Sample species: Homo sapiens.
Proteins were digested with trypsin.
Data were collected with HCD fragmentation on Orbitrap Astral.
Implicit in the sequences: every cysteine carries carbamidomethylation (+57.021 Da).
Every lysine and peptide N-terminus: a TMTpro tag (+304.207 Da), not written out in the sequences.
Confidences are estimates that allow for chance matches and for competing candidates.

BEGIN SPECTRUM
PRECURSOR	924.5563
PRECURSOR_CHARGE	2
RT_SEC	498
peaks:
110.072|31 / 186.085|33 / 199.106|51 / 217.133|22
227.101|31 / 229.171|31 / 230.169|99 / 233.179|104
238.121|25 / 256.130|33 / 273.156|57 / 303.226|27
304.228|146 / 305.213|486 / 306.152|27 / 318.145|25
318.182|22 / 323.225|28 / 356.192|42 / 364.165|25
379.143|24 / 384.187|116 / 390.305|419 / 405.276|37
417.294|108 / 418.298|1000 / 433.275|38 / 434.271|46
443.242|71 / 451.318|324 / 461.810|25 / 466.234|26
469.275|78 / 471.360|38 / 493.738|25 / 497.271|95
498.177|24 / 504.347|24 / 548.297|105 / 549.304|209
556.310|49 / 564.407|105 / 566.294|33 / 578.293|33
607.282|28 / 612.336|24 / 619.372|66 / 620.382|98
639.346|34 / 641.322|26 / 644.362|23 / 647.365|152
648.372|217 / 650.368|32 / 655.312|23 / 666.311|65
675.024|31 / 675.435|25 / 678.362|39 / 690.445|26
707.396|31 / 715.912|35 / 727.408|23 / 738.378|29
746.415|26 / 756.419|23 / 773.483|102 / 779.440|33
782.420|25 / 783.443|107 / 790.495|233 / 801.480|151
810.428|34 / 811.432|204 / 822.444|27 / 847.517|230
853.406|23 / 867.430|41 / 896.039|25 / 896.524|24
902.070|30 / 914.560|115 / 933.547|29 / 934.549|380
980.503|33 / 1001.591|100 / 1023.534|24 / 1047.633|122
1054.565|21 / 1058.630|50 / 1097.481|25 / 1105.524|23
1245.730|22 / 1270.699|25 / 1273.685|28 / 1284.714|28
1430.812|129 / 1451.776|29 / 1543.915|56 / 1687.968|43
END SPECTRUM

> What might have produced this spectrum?
1. LPTGQISGPEIK: 99%

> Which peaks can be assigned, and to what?
186.085: int(GQ)
199.106: int(PT)
227.101: int(PE)
256.130: int(PTG)
305.213: tag ion
384.187: int(PTGQ)
390.305: a1
418.298: b1
451.318: y1
497.271: int(PTGQI)
564.407: y2
675.435: y3-H2O
707.396: y11-NH3 2+
715.912: y11 2+
773.483: a5
790.495: y4
801.480: b5
847.517: y5
914.560: b6
934.549: y6
1001.591: b7
1047.633: y7
1284.714: b10
1430.812: y11

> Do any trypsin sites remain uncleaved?
No missed sites.